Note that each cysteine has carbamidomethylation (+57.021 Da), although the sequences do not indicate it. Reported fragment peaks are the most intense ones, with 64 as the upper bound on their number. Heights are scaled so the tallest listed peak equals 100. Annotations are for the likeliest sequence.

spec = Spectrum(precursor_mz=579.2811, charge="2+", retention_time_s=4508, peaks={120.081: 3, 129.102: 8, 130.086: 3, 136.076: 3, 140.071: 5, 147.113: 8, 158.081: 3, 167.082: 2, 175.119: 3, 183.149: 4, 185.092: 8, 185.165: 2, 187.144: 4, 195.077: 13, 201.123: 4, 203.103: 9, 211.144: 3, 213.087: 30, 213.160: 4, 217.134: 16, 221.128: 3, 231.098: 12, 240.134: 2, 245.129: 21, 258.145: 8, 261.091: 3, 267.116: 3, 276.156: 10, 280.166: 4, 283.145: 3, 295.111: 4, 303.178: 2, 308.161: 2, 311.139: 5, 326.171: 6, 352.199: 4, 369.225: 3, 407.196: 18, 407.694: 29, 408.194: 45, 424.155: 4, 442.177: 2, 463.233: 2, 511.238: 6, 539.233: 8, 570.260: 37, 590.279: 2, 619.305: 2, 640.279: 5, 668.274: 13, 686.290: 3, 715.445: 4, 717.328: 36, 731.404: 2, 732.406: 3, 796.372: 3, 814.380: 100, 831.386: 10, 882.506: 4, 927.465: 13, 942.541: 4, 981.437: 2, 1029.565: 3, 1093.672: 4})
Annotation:
ion	m/z
imm(F)	120.081
y1-H2O	129.102
y1-NH3	130.086
imm(Y)	136.076
y1	147.113
internal-LP-CO	183.149
a2	203.103
internal-LP	211.144
b2-H2O	213.087
internal-PF-CO	217.134
b2	231.098
internal-PF	245.129
y2-H2O	258.145
internal-ME	261.091
internal-YM-CO	267.116
y2	276.156
internal-FY-CO	283.145
internal-YM	295.111
internal-FY	311.139
b3-H2O	326.171
y3	407.196
y6++	407.694
internal-PFY	408.194
internal-YME	424.155
internal-FYM	442.177
internal-PFYM	539.233
y4	570.260
internal-PFYME	668.274
y5	717.328
y6-H2O	796.372
y6	814.380
y7	927.465
ID: ETLPFYMEK - 99%
Calculated monoisotopic mass: 1156.5474 Da
Mass error: +0.2 ppm
Share of listed intensity explained: 79%
Bond coverage: 7 of 8
Protein: glutathione transferase (g.20811, A0A1B6FVC9)
Protein positions: 68-76
Order not fixed by the main ion series: E1-T2

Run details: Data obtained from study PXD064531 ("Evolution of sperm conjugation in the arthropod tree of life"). Conditions of this sample: organism: Cuerna striata; material: spermatostyles (pooled from several males); extract: SDS-PAGE gel slice, in-gel tryptic digest; fraction: gel slice 3. Peptides were generated by digestion with trypsin. Acquisition instrument: Orbitrap Fusion Lumos.